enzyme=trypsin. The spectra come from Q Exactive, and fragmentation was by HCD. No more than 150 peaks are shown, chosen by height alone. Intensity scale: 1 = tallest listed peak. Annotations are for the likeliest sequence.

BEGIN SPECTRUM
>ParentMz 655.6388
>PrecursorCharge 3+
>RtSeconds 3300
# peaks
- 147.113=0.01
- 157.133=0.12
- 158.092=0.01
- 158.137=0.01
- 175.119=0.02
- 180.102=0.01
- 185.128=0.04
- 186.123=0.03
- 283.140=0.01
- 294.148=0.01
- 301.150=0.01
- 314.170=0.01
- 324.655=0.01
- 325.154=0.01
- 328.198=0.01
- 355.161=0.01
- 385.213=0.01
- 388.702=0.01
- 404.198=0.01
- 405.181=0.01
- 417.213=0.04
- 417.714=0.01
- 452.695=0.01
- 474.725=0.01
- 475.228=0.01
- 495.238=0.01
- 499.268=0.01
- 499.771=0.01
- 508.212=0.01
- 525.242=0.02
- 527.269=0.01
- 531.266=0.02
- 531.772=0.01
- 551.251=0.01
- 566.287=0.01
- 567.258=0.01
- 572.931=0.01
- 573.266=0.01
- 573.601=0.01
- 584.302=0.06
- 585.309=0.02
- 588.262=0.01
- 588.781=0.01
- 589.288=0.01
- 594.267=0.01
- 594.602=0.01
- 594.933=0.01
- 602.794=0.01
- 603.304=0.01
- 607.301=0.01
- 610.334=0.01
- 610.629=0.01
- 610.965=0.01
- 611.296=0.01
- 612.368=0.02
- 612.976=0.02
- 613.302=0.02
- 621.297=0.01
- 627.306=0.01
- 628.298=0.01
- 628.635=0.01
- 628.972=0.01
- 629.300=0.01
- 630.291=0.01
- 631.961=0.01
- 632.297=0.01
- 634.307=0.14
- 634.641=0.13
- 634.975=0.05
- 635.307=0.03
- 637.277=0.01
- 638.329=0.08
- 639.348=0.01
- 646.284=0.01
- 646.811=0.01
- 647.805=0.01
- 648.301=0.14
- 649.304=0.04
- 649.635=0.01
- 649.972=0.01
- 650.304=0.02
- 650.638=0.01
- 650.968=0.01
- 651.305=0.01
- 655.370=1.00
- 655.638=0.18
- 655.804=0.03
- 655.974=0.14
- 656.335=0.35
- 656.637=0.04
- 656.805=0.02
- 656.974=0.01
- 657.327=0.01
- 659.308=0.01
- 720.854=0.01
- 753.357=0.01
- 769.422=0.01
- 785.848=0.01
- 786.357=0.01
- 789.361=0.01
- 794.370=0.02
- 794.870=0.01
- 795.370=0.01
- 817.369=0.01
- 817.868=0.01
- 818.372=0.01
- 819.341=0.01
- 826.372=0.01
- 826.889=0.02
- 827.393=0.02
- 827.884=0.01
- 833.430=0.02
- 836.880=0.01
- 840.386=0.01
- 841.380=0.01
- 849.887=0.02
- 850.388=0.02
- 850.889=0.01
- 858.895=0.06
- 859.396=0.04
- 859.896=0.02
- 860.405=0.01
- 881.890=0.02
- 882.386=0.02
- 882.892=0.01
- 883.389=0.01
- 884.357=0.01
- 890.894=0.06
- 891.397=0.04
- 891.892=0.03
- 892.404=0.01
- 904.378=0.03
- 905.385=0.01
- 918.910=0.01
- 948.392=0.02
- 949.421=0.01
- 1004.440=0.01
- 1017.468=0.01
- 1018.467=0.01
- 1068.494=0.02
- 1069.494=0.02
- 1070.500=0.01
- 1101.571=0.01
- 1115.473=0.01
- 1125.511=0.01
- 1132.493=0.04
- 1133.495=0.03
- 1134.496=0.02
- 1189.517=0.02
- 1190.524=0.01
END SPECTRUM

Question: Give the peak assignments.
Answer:
y1	147.113
y2	294.148
y4	551.251
y5	648.301
y5^2	324.655
y6^2	388.702
y7^2	417.213
y8^2	474.725
y9^2	531.266
y10^2	588.781
y14^2	826.372
y15^2	890.894
y15^3	594.267
y16^3	631.961
b2	185.128
b3	314.170
b7	789.361
b8	904.378
b8^2	452.695
b9	1017.468
b10	1132.493
b11	1189.517
b12^2	659.308
y3-H2O	404.198
y3-NH3	405.181
y5-CH4SO	584.302
y5-H2O	630.291
y7-CH4SO	769.422
y7-CH4SO^2	385.213
y9-CH4SO^2	499.268
y14-CH4SO^2	794.370
y14-H2O^2	817.369
y14-NH3^2	817.868
y15-CH4SO^2	858.895
y15-H2O^2	881.890
b6-CH4SO	610.334
b8-CH4SO	840.386
b10-CH4SO	1068.494
b10-NH3	1115.473
b11-CH4SO	1125.511
a2	157.133
precursor-CH4SO^3	634.307
precursor^3	655.638
internal-GK	186.123
internal-DGK	301.150
internal-PEQ	355.161
a2 M+1	158.137
y5^2 M+1	325.154
y7^2 M+1	417.714
y8^2 M+1	475.228
y9-CH4SO^2 M+1	499.771
y9^2 M+1	531.772
y5-CH4SO M+1	585.309
y10^2 M+1	589.288
y15^3 M+1	594.602
y15^3 M+2	594.933
y16^3 M+1	632.297
precursor-CH4SO^3 M+1	634.641
precursor-CH4SO^3 M+2	634.975
precursor-CH4SO^3 M+3	635.307
y5 M+1	649.304
y5 M+2	650.304
y5 M+3	651.305
precursor^3 M+1	655.974
y14-CH4SO^2 M+1	794.870
y14-CH4SO^2 M+2	795.370
y14-NH3^2 M+1	818.372
y15-CH4SO^2 M+1	859.396
y15-CH4SO^2 M+2	859.896
y15-CH4SO^2 M+3	860.405
y15-H2O^2 M+1	882.386
y15-H2O^2 M+2	882.892
y15-H2O^2 M+3	883.389
y15^2 M+1	891.397
y15^2 M+2	891.892
b8 M+1	905.385
b9 M+1	1018.467
b10-CH4SO M+1	1069.494
b10-CH4SO M+2	1070.500
b10 M+1	1133.495
b10 M+2	1134.496
b11 M+1	1190.524

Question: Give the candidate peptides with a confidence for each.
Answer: AIEM[Oxidation]GRDDLDGKPEQM[Oxidation]K (very strong, 99%)